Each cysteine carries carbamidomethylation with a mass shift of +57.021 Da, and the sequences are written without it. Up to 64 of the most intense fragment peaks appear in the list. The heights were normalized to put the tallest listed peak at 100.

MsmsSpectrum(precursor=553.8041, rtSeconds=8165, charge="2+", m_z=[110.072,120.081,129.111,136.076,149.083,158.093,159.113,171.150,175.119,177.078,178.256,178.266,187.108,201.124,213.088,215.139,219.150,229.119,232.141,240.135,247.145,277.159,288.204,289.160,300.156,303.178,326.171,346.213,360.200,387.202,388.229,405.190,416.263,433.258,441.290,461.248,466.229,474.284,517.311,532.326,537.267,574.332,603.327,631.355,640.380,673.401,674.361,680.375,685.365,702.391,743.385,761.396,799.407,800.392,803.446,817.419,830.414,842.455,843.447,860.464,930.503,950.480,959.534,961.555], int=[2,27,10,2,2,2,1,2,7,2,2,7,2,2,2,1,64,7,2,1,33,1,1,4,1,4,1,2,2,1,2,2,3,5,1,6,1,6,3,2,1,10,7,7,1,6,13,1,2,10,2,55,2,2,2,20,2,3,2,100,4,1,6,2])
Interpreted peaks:
m/z 175.119: y1
m/z 288.204: y2
m/z 474.284: y3
m/z 603.327: y4
m/z 674.361: y5
m/z 761.396: y6
m/z 860.464: y7
m/z 959.534: y8
m/z 247.145: b2
m/z 346.213: b3
m/z 158.093: y1-NH3
m/z 743.385: y6-H2O
m/z 842.455: y7-H2O
m/z 219.150: a2
m/z 159.113: internal VS-CO
m/z 187.108: internal VS
m/z 120.081: Imm-F
Best hit: FVVSAEWLR, 0.99
Chemical formula: C53H79N13O13
Explained intensity: 68%
Bond coverage: 8 of 8
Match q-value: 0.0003
Protein's organism: Rhizobium etli
Observed mass: 1105.594 Da

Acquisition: Organism: Rhizobium etli CFN 42. Sample details: strain: CFN42; material: free-living cells; setting: free-living culture; time: 6 h growth; medium: minimal medium with ammonium chloride and succinate. Proteolysis: trypsin. Peptides were fragmented with HCD and the spectra were recorded on LTQ.